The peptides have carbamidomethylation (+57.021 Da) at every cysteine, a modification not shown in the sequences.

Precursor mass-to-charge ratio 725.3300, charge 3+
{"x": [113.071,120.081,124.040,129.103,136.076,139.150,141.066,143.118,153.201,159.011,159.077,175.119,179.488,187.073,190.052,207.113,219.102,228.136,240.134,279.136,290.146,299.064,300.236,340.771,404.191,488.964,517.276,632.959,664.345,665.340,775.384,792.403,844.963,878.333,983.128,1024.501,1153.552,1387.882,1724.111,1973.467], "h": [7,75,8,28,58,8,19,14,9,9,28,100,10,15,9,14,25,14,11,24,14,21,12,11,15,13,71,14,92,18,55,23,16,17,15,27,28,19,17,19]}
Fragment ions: 175.12 (y_1 +R), 290.15 (y_2 +D), 404.19 (y_3 +N), 517.28 (y_4 +L), 664.35 (y_5 +F), 792.40 (y_6 +Q), 1024.50 (y_8 +TM), 1153.55 (y_9 +E), 775.38 (y_6-NH3), 228.14 (internal LN), 120.08 (imm(F))
Proposed sequence: (+43.01)-DGVFTSNEKETMQFLNDR
Match probability: 0.90
Formula: C91H140N26O34S
Calculated monoisotopic mass: 2172.9746 Da
Error: -3.0 ppm
Backbone bonds with an ion: 8 of 17
Protein: Keratin, type I cytoskeletal 40 (KRT40, Q6A162)
Residues: 82-99
Taxon: Homo sapiens
Precursor neutral mass: 2172.968 Da

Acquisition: The sample derives from Homo sapiens. Precursors were fragmented using HCD.